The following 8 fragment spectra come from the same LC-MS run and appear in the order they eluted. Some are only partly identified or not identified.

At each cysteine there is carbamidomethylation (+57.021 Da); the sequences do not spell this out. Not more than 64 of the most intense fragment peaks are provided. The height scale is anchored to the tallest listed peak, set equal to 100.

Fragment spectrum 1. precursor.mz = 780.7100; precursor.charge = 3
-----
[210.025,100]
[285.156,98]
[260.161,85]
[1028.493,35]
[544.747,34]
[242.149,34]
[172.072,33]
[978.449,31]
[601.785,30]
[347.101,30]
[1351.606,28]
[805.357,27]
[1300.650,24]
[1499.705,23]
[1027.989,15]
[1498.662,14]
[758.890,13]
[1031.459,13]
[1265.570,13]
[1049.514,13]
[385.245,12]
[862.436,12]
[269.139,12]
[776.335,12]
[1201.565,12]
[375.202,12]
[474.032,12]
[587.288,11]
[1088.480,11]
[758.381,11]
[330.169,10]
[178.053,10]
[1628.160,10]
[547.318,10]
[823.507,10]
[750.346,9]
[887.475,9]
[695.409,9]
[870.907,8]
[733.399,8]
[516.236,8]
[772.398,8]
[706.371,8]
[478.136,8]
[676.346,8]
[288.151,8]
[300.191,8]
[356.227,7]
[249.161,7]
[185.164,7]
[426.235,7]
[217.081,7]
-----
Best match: NGLVSEIQFSSEDAEWSKNAK selected as M+1
Confidence: 0.90
Alternative assignments: none
Bonds covered: 8 of 20
Order not fixed by the main ion series: N1-G2, S5-Q8, S10-A14, S17-K21
Peak assignments:
y(5) 547.32
y(6) 733.40
y(7) 862.44
y(12) 1351.61
y(13) 1498.66
y(17)(2+) 978.45
y(18)(2+) 1027.99
b(2) 172.07
b(3) 285.16
y(9)-NH3(2+) 516.24
y(14)-NH3(2+) 805.36
b(20)-NH3(2+) 1088.48
internal LVS 300.19
y(18)(2+) isotope 1028.49

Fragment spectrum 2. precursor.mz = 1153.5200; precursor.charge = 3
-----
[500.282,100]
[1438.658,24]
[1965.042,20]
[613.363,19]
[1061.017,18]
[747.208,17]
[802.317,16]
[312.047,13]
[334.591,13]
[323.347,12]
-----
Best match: KINYQSTDANGGFTCFSGASSENYMNLPEVR selected as M+1
Confidence: 0.25
Alternative assignments: KINYQSTDAN(deam)GGFTCFSGASSENYMNLPEVR - 0.25; KIN(deam)YQSTDANGGFTCFSGASSENYMNLPEVR - 0.05
Deamidation and a 13C precursor both add about 1 Da.
Peak assignments for the first candidate:
y(4) 500.28
y(5) 613.36
y(12) 1438.66

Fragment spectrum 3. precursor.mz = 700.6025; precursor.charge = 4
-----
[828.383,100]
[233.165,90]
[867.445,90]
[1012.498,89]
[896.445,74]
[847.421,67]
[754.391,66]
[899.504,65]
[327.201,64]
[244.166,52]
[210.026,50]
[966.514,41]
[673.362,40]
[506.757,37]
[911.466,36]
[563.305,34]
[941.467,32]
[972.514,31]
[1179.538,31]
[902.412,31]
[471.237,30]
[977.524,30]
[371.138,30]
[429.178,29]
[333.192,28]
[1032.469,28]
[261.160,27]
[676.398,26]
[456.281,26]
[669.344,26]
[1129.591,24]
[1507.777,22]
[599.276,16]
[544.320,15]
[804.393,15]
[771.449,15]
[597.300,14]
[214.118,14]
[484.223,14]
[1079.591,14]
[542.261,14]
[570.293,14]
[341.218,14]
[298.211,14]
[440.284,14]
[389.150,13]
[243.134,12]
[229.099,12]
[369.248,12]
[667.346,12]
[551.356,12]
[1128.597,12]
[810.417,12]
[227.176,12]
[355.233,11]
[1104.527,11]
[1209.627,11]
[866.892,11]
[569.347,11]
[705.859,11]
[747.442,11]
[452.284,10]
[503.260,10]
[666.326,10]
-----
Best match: IFEVRPN(deam)GQSYPMAELVGHSGPVWK
Confidence: 0.70
Alternative assignments: IFEVRPNGQSYPMAELVGHSGPVWK selected as M+1 - 0.15
Deamidation and a 13C precursor both add about 1 Da.
Protein match: Protein SEC13 homolog (npp-20, Q9N4A7)
Protein positions: 39-63
Peak assignments for the first candidate:
y(2) 333.19
y(6) 673.36
y(7) 810.42
y(8) 867.45
y(9) 966.51
y(10) 1079.59
y(13)(2+) 705.86
y(14) 1507.78
y(14)(2+) 754.39
y(14)(3+) 503.26
b(2) 261.16
a(2) 233.17
internal PMAE 429.18
internal PMAEL 542.26

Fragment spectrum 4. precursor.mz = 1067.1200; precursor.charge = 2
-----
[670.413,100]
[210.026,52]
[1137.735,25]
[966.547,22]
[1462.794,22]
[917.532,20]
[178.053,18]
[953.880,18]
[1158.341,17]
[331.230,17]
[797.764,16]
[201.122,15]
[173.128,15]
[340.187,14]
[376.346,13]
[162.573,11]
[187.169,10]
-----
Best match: TVVSYETSKLQILPLEAIK selected as M+1
Confidence: 0.60
Alternative assignments: none
Peak assignments:
y(3) 331.23
y(6) 670.41
y(10) 1137.74
y(17)(2+) 966.55
b(2) 201.12
b(13) 1462.79
a(2) 173.13

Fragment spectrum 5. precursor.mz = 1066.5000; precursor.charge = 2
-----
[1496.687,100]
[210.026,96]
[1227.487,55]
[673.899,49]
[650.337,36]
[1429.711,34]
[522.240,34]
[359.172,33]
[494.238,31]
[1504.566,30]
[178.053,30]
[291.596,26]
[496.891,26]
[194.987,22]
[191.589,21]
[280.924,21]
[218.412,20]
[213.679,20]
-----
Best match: MLNYLGLVESQDEEFSEK selected as M+1
Confidence: 0.60
Alternative assignments: none
Peak assignments:
y(10) 1227.49
y(13) 1496.69
b(3) 359.17
b(4) 522.24

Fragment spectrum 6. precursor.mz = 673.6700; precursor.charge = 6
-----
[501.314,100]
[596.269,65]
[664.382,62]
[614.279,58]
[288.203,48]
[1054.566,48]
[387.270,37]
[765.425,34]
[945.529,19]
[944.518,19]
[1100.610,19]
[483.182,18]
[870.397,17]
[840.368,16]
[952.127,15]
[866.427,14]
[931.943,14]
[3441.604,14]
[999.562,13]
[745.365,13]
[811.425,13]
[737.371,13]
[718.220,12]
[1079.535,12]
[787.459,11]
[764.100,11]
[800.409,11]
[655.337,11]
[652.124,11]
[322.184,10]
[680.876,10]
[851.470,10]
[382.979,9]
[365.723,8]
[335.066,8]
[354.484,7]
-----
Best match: MMHTIPEEPVLAHIVSQMENESNQHVAAFTYNVLR selected as M+1
Confidence: 0.70
Alternative assignments: MMHTIPEEPVLAHIVSQMENESN(deam)QHVAAFTYNVLR - 0.10; MMHTIPEEPVLAHIVSQMEN(deam)ESNQHVAAFTYNVLR - 0.10
Deamidation and a 13C precursor both add about 1 Da.
Peak assignments for the first candidate:
y(2) 288.20
y(3) 387.27
y(4) 501.31
y(5) 664.38
y(6) 765.43
y(9) 1054.57
b(5) 614.28
b(7) 840.37
b(14)(2+) 800.41
y(15)-NH3(2+) 866.43
b(4)-H2O 483.18
b(5)-H2O 596.27

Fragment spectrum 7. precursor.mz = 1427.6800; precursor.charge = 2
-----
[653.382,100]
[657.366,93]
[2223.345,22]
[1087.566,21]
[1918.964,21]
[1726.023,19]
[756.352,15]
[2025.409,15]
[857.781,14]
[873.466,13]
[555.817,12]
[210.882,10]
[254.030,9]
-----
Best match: TAELFDEEGFLQTGDIGEMLPNGTIR selected as M+1
Confidence: 0.60
Alternative assignments: none
Peak assignments:
y(6) 657.37
y(10) 1087.57
y(18) 1918.96

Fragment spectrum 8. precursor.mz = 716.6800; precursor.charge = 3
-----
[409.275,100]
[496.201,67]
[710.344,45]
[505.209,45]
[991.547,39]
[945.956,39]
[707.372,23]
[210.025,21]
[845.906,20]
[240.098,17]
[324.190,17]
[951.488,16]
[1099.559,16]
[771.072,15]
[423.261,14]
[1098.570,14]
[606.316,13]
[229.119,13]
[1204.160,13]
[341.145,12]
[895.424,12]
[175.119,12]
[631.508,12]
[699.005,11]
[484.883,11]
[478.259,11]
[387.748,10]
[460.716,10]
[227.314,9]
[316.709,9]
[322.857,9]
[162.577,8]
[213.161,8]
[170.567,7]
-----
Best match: MCLPM(ox)ISTVFMLTQTTTR selected as M+1
Confidence: 0.50
Alternative assignments: M(ox)CLPMISTVFMLTQTTTR selected as M+1 - 0.35
The doubt is over which residue is modified.
Protein match: RTP1_C1 domain-containing protein (ekl-6, Q22528)
Protein positions: 616-633
Peak assignments for the first candidate:
y(1) 175.12
y(4) 478.26
y(5) 606.32
y(6) 707.37
y(8) 951.49
y(9) 1098.57
prec-H2O(3+) 710.34

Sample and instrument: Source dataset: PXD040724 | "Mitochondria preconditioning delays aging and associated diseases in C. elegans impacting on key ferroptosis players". Source species: Caenorhabditis elegans. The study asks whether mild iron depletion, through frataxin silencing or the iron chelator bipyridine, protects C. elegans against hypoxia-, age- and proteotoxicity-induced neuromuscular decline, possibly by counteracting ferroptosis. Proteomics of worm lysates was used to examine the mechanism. About 4000 worms per sample lysed with a TissueLyser II, in-solution tryptic digestion, micro-SPE clean-up, LC-MS/MS on a Q Exactive. The sample: material: whole worms; extract: tryptic digest of worm lysate. The enzyme used for digestion was trypsin. The instrument was Q Exactive.